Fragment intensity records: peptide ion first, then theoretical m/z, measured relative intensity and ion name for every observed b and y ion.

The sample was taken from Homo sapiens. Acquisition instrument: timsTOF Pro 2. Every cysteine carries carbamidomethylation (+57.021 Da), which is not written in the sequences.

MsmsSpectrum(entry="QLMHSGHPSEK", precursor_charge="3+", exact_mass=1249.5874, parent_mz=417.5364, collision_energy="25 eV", peak_list=[(242.150,32,"b2"),(276.155,42,"y2"),(363.187,60,"y3"),(371.180,42,"y7++"),(373.190,39,"b3"),(439.709,54,"y8++"),(460.240,100,"y4"),(505.230,27,"y9++"),(561.772,27,"y10++"),(597.281,10,"b5"),(597.299,11,"y5"),(654.303,28,"b6"),(654.321,31,"y6"),(741.353,63,"y7"),(878.411,15,"y8"),(1009.452,12,"y9")])

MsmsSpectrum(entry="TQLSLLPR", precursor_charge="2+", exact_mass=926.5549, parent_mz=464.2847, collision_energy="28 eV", peak_list=[(230.114,15,"b2"),(272.172,20,"y2"),(343.198,24,"b3"),(385.256,27,"y3"),(430.230,23,"b4"),(498.340,29,"y4"),(543.314,9,"b5"),(585.372,93,"y5"),(656.398,9,"b6"),(698.456,100,"y6"),(826.515,8,"y7")])

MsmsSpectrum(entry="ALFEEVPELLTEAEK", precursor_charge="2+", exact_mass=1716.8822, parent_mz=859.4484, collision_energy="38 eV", peak_list=[(332.197,24,"b3"),(347.193,27,"y3"),(461.239,41,"b4"),(476.235,35,"y4"),(577.283,32,"y5"),(590.282,32,"b5"),(689.350,100,"b6"),(690.367,23,"y6"),(786.403,24,"b7"),(803.451,22,"y7"),(915.446,39,"b8"),(932.494,19,"y8"),(1029.546,87,"y9"),(1128.615,21,"y10"),(1257.657,12,"y11"),(1371.704,19,"b12"),(1386.700,5,"y12"),(1533.768,10,"y13"),(1571.784,22,"b14")])

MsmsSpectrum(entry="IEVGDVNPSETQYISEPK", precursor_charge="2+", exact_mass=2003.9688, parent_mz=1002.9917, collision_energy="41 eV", peak_list=[(243.134,47,"b2"),(373.208,49,"y3"),(514.251,26,"b5"),(573.324,48,"y5"),(613.319,100,"b6"),(727.362,62,"b7"),(864.446,43,"y7"),(965.494,53,"y8"),(1040.490,11,"b10"),(1278.621,25,"y11"),(1432.659,71,"b13"),(1632.775,29,"b15")])

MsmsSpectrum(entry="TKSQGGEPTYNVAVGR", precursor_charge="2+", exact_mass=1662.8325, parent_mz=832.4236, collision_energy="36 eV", peak_list=[(232.140,69,"y2"),(317.182,100,"b3"),(331.209,84,"y3"),(402.246,50,"y4"),(445.241,62,"b4"),(559.283,31,"b6"),(615.357,51,"y6"),(688.326,70,"b7"),(778.421,55,"y7"),(785.379,58,"b8"),(976.521,45,"y9"),(1049.490,54,"b10"),(1219.607,15,"y12"),(1262.601,60,"b12"),(1434.697,44,"y14")])

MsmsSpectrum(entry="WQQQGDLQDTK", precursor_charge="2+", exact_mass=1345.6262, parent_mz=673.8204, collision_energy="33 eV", peak_list=[(363.187,99,"y3"),(491.246,100,"y4"),(628.284,51,"b5"),(719.357,70,"y6"),(776.378,86,"y7"),(904.437,77,"y8"),(1032.496,90,"y9"),(1099.480,59,"b9")])

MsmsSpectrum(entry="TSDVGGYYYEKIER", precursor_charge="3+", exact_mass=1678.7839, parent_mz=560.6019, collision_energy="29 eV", peak_list=[(304.114,34,"b3"),(304.162,7,"y2"),(403.182,16,"b4"),(417.246,18,"y3"),(419.227,20,"y6++"),(500.759,25,"y7++"),(517.225,11,"b6"),(545.341,21,"y4"),(582.290,29,"y8++"),(610.801,26,"y9++"),(639.312,100,"y10++"),(674.383,19,"y5"),(680.289,13,"b7"),(688.846,43,"y11++"),(746.359,64,"y12++"),(789.875,16,"y13++"),(837.446,41,"y6"),(1000.510,12,"y7"),(1163.573,13,"y8"),(1220.595,9,"y9"),(1277.616,14,"y10")])

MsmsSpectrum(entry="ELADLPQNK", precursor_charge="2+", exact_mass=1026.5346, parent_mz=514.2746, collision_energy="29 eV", peak_list=[(243.134,34,"b2"),(261.156,44,"y2"),(314.171,52,"b3"),(429.198,42,"b4"),(486.267,68,"y4"),(599.351,68,"y5"),(714.378,83,"y6"),(767.393,53,"b7"),(785.415,100,"y7"),(881.436,27,"b8"),(898.499,17,"y8")])

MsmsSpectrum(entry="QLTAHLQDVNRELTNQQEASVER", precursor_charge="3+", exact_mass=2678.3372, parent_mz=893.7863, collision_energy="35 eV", peak_list=[(242.150,32,"b2"),(343.198,100,"b3"),(664.378,42,"b6"),(907.463,62,"b8"),(1008.491,38,"y17++"),(1060.030,80,"b18++"),(1060.502,52,"y9"),(1065.033,44,"y18++"),(1120.575,23,"b10"),(1133.562,63,"y19++"),(1219.605,27,"y21++")])

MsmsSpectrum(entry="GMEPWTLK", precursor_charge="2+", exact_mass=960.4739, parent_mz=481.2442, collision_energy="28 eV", peak_list=[(260.197,38,"y2"),(318.112,100,"b3"),(361.245,16,"y3"),(547.324,40,"y4"),(644.377,88,"y5"),(702.292,34,"b6"),(773.419,60,"y6"),(904.460,32,"y7")])

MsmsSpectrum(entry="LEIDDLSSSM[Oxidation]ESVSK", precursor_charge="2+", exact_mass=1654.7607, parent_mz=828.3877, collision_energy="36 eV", peak_list=[(234.145,27,"y2"),(243.134,46,"b2"),(356.218,39,"b3"),(420.245,18,"y4"),(471.245,21,"b4"),(549.288,11,"y5"),(586.272,60,"b5"),(696.323,25,"y6"),(699.356,37,"b6"),(783.355,33,"y7"),(786.388,23,"b7"),(870.387,100,"y8"),(873.420,11,"b8"),(957.419,51,"y9"),(960.452,18,"b9"),(1070.503,15,"y10"),(1185.530,24,"y11"),(1236.530,5,"b11"),(1300.557,26,"y12"),(1323.562,21,"b12"),(1413.641,30,"y13"),(1422.630,12,"b13")])

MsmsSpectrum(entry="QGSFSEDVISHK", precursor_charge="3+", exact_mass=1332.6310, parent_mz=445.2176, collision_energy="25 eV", peak_list=[(242.648,29,"y4++"),(284.172,56,"y2"),(292.182,63,"y5++"),(371.204,100,"y3"),(414.217,89,"y7++"),(420.188,57,"b4"),(457.733,56,"y8++"),(484.288,79,"y4"),(531.267,76,"y9++"),(583.356,68,"y5"),(594.270,83,"b11++"),(603.293,67,"y11++"),(636.262,67,"b6"),(698.383,90,"y6"),(751.289,62,"b7"),(827.426,15,"y7"),(850.358,42,"b8"),(914.458,44,"y8")])